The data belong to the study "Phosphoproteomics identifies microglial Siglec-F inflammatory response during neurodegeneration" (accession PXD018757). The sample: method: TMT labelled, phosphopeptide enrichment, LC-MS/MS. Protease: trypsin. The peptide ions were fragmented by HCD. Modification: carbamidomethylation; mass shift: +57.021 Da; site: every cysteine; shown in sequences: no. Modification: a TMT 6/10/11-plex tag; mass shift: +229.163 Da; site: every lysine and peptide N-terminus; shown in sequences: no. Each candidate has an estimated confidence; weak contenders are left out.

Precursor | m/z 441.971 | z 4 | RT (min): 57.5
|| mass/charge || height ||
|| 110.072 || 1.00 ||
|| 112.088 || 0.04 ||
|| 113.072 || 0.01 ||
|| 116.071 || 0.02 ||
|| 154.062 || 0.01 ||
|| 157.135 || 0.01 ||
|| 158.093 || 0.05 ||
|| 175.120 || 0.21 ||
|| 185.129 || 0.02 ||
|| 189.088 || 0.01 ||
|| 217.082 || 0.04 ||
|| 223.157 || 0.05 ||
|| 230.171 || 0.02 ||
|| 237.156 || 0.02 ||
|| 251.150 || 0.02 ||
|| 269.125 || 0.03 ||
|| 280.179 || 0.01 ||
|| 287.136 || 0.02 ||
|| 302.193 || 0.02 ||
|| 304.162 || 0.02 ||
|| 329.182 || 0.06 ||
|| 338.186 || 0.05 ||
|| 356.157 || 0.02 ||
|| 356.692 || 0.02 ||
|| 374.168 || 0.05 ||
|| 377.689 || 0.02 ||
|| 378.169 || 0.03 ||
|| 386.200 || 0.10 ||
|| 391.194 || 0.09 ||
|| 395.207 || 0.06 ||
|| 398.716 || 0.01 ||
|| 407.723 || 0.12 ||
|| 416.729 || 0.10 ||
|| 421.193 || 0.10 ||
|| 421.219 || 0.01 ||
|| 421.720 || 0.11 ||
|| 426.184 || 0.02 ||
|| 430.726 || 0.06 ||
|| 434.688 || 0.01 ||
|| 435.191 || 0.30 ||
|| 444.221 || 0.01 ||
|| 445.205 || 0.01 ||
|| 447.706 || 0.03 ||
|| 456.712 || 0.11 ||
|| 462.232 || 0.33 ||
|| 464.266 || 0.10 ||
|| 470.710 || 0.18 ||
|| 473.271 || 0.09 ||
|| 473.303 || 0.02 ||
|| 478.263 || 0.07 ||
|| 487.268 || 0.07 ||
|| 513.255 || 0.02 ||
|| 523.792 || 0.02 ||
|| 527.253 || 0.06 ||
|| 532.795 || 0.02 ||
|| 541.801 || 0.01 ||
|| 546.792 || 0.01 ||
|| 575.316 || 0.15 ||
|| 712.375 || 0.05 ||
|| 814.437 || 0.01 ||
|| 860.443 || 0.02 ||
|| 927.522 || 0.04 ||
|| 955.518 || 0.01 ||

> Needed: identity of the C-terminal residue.
R, that is, arginine.

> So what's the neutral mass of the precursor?
With 1.00728 as the proton mass, (m/z − 1.00728) × 4 = 1763.855 Da.

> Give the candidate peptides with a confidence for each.
SRS[Phospho]DNALHLASER, probable, 95%

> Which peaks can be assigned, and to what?
* 175.120 = y1
* 304.162 = y2
* 391.194 = y3
* 462.232 = y4
* 575.316 = y5
* 712.375 = y6
* 356.692 = y6^2+
* 473.303 = b2
* 237.156 = b2^2+
* 378.169 = b4^2+
* 435.191 = b5^2+
* 470.710 = b6^2+
* 527.253 = b7^2+
* 158.093 = y1-NH3
* 287.136 = y2-NH3
* 374.168 = y3-NH3
* 444.221 = y4-H2O
* 445.205 = y4-NH3
* 329.182 = b4-H3PO4^2+
* 386.200 = b5-H3PO4^2+
* 426.184 = b5-H2O^2+
* 421.720 = b6-H3PO4^2+
* 955.518 = b7-H3PO4
* 478.263 = b7-H3PO4^2+
* 546.792 = b8-H3PO4^2+
* 157.135 = internal AL-CO
* 185.129 = internal AL
* 189.088 = internal SE-CO
* 217.082 = internal SE
* 223.157 = internal LH-CO
* 251.150 = internal LH
* 110.072 = Imm-H
* 112.088 = Imm-R-NH3
* 230.171 = whole tag

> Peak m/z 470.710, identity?
The ion b6^2+ accounts for m/z 470.710: the first 6 residues (SRSDNA), charge 2+.